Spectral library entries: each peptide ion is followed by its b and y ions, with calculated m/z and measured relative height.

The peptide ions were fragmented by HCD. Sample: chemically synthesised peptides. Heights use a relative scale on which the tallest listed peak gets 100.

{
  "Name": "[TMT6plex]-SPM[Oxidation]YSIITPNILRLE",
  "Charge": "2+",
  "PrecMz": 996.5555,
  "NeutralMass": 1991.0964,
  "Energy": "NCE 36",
  "mz": [261.145, 317.202, 414.255, 417.246, 530.330, 561.290, 643.414, 724.354, 811.386, 838.458, 854.509, 866.487, 924.470, 955.557, 1037.554, 1068.641, 1138.602, 1181.725, 1268.757, 1431.821],
  "h": [3, 100, 1, 4, 4, 4, 2, 2, 4, 1, 22, 3, 5, 24, 4, 13, 4, 6, 8, 4],
  "ion": ["y2", "b1", "b2", "y3", "y4", "b3", "y5", "b4", "b5", "y14++", "y7", "b13++", "b6", "y8", "b7", "y9", "b8", "y10", "y11", "y12"]
}

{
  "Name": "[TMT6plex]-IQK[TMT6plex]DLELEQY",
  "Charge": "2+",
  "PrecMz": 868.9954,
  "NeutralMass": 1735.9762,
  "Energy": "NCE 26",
  "mz": [182.081, 310.140, 343.254, 439.182, 471.313, 528.845, 552.266, 593.366, 649.908, 681.309, 714.429, 778.458, 794.393, 828.571, 943.598, 1056.682, 1185.724, 1266.678, 1298.808, 1394.736, 1427.851],
  "h": [2, 5, 6, 2, 2, 6, 1, 30, 29, 1, 72, 100, 3, 2, 10, 3, 9, 3, 9, 6, 13],
  "ion": ["y1", "y2", "b1", "y3", "b2", "b5++", "y4", "b6++", "b7++", "y5", "b8++", "b9++", "y6", "b3", "b4", "b5", "b6", "y8", "b7", "y9", "b8"]
}

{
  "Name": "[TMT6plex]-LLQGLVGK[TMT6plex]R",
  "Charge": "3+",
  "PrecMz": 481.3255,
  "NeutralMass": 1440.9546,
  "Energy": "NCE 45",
  "mz": [175.119, 295.203, 343.254, 344.737, 401.279, 429.790, 456.338, 493.819, 532.377, 550.361, 584.397, 589.398, 641.418, 688.467, 754.502, 801.551, 853.571, 858.572, 910.592, 986.631, 1099.715],
  "h": [63, 5, 85, 5, 2, 7, 79, 9, 9, 23, 50, 12, 100, 12, 23, 5, 7, 25, 8, 13, 9],
  "ion": ["y1", "y3++", "b1", "y4++", "y5++", "y6++", "b2", "y7++", "y2", "y8++", "b3", "y3", "b4", "y4", "b5", "y5", "b6", "y6", "b7", "y7", "y8"]
}

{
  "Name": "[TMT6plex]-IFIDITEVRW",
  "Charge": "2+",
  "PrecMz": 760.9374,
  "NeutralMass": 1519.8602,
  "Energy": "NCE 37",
  "mz": [343.254, 460.267, 490.323, 603.407, 658.892, 718.434, 803.441, 831.518, 918.468, 932.565, 1031.552, 1061.608, 1160.676, 1178.620],
  "h": [50, 44, 32, 23, 21, 100, 70, 26, 22, 22, 15, 48, 10, 82],
  "ion": ["b1", "y3", "b2", "b3", "b9++", "b4", "y6", "b5", "y7", "b6", "y8", "b7", "b8", "y9"]
}

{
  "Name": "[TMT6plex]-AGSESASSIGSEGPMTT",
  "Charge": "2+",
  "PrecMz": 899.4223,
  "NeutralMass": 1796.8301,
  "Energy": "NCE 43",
  "mz": [120.066, 221.113, 301.207, 358.229, 445.261, 449.206, 506.228, 574.303, 661.335, 732.373, 819.405, 906.437, 1019.521, 1076.542, 1163.574, 1292.617, 1349.638],
  "h": [7, 21, 38, 17, 33, 10, 4, 76, 89, 81, 79, 100, 27, 26, 12, 11, 18],
  "ion": ["y1", "y2", "b1", "b2", "b3", "y4", "y5", "b4", "b5", "b6", "b7", "b8", "b9", "b10", "b11", "b12", "b13"]
}

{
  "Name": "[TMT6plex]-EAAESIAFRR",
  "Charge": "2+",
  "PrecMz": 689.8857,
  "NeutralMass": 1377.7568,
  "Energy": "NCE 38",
  "mz": [175.119, 331.220, 359.213, 430.250, 501.287, 510.783, 549.326, 602.830, 630.330, 717.362, 749.442, 830.446, 878.484, 901.483, 1020.559, 1048.551, 1204.652],
  "h": [100, 13, 22, 11, 7, 6, 4, 20, 15, 17, 7, 11, 4, 20, 6, 7, 26],
  "ion": ["y1", "y2", "b1", "b2", "b3", "y9++", "y4", "b9++", "b4", "b5", "y6", "b6", "y7", "b7", "y9", "b8", "b9"]
}

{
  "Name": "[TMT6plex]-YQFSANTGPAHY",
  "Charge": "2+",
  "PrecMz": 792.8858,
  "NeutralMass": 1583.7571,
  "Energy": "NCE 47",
  "mz": [182.081, 319.140, 390.177, 393.234, 487.230, 521.292, 544.251, 645.299, 668.361, 755.393, 826.430, 940.473, 1041.520, 1098.542],
  "h": [1, 35, 3, 64, 2, 100, 2, 1, 44, 50, 22, 20, 5, 4],
  "ion": ["y1", "y2", "y3", "b1", "y4", "b2", "y5", "y6", "b3", "b4", "b5", "b6", "b7", "b8"]
}

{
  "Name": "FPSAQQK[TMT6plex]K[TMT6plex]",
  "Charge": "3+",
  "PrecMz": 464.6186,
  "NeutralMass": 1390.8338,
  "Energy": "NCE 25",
  "mz": [245.128, 332.160, 367.270, 376.276, 431.300, 495.329, 508.790, 530.848, 574.364, 622.890],
  "h": [10, 5, 12, 48, 19, 29, 2, 24, 100, 24],
  "ion": ["b2", "b3", "y2++", "y1", "y3++", "y4++", "b7++", "y5++", "y6++", "y7++"]
}

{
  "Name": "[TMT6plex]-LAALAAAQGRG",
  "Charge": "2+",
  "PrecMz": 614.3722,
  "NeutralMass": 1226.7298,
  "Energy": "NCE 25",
  "mz": [289.162, 343.254, 414.291, 417.220, 485.328, 488.258, 559.295, 576.856, 598.413, 630.332, 669.450, 740.487, 743.416, 811.524, 814.453, 885.490, 939.582],
  "h": [9, 100, 52, 10, 45, 9, 19, 74, 41, 38, 45, 39, 32, 27, 42, 82, 10],
  "ion": ["y3", "b1", "b2", "y4", "b3", "y5", "y6", "b10++", "b4", "y7", "b5", "b6", "y8", "b7", "y9", "y10", "b8"]
}

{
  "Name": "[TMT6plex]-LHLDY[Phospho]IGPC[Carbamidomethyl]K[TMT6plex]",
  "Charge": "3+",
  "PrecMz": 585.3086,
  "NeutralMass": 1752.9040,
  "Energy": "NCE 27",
  "mz": [268.657, 317.183, 345.694, 354.716, 376.276, 402.236, 476.231, 480.313, 532.773, 536.306, 561.283, 593.397, 633.359, 637.806, 690.381, 708.424, 803.465, 951.454, 1046.494, 1064.538, 1121.559],
  "h": [1, 49, 48, 13, 11, 7, 100, 4, 23, 10, 39, 3, 33, 1, 51, 4, 3, 9, 2, 13, 11],
  "ion": ["y2++", "y3++", "y4++", "b4++", "y1", "y5++", "b5++", "b2", "b6++", "y2", "b7++", "b3", "y3", "y8++", "y4", "b4", "y5", "b5", "y6", "b6", "b7"]
}